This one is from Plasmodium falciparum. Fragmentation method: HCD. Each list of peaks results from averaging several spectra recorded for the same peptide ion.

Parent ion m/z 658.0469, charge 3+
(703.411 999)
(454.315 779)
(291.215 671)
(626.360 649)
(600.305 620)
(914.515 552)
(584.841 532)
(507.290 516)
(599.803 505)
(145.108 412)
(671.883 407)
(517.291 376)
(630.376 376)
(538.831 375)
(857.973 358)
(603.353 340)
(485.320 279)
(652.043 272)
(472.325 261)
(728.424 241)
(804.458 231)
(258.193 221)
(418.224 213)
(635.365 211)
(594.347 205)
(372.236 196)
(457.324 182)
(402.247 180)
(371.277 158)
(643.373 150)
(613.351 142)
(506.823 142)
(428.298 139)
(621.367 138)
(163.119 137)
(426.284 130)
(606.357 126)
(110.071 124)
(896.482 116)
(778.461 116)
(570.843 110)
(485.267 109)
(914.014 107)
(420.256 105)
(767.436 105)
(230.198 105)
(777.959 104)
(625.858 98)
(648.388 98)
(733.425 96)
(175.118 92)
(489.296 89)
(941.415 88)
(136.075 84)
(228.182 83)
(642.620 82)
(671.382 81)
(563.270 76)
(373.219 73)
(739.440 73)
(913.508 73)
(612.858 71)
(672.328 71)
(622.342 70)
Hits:
#1 [iTRAQ4plex]-LC[Carbamidomethyl]VLHEK[iTRAQ4plex]TPVSEK[iTRAQ4plex] (0.99)
Formula: C79[13C]9H150N21[15N]3O24S; Calculated mass: 1971.1189 Da; Matched intensity: 60%; Backbone bonds with an ion: 12 of 12
Ion assignments: y(1) (291.215), y(2) (420.256), y(3) (507.290), y(4) (606.357), y(5) (703.411), y(6) (804.458), y(7)^2+ (538.831), y(8)^2+ (603.353), y(9)^2+ (671.883), y(10)^2+ (728.424), y(11)^2+ (777.959), y(12)^2+ (857.973), b(1) (258.193), b(2) (418.224), b(3) (517.291), b(4) (630.376), b(5) (767.436), b(6) (896.482), b(7)^2+ (584.841), b(8)^2+ (635.365), b(10)^2+ (733.425), y(2)-18 (402.247), y(8)-18^2+ (594.347), b(8)-18^2+ (626.360), a(1) (230.198), a(3) (489.296), a(5) (739.440), p-18^3+ (652.043), imm H (110.071), whole tag (145.108), y(11)^2+ isotope (778.461)